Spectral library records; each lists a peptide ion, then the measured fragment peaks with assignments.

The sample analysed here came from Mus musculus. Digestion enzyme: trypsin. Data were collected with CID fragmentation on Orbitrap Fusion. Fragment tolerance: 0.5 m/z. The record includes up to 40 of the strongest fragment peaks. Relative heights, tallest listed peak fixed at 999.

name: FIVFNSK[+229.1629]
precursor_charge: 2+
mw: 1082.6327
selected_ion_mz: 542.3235
mzs: [219.35, 233.42, 234.43, 247.35, 261.38, 262.32, 315.38, 360.44, 361.40, 376.45, 377.38, 403.81, 412.52, 462.40, 463.41, 464.38, 479.35, 480.44, 507.42, 508.46, 524.85, 527.30, 530.37, 533.77, 536.49, 560.57, 576.32, 577.42, 578.44, 604.44, 621.40, 622.39, 691.36, 707.35, 708.34, 724.50, 725.67, 806.52, 823.51, 824.52]
intensities: [45, 372, 45, 72, 575, 87, 87, 450, 115, 421, 74, 227, 556, 64, 508, 84, 189, 59, 219, 75, 187, 61, 44, 999, 66, 83, 52, 743, 150, 70, 174, 50, 76, 101, 134, 972, 174, 59, 503, 170]
label: [null, "a(2)+", null, null, "b(2)+", null, null, "b(3)+", "b(3)+ M+1", "y(1)+", "y(1)+ M+1", null, "y(5)++", null, "y(2)+", "y(2)+ M+1", "a(4)+", null, "b(4)+", "b(4)+ M+1", null, null, null, "precursor-H2O++", null, null, null, "y(3)+", "y(3)+ M+1", "b(5)-NH3+", "b(5)+", "b(5)+ M+1", "b(6)-NH3+", null, "b(6)+", "y(4)+", "y(4)+ M+1", "y(5)-NH3+", "y(5)+", "y(5)+ M+1"]
Chance of being right: 98%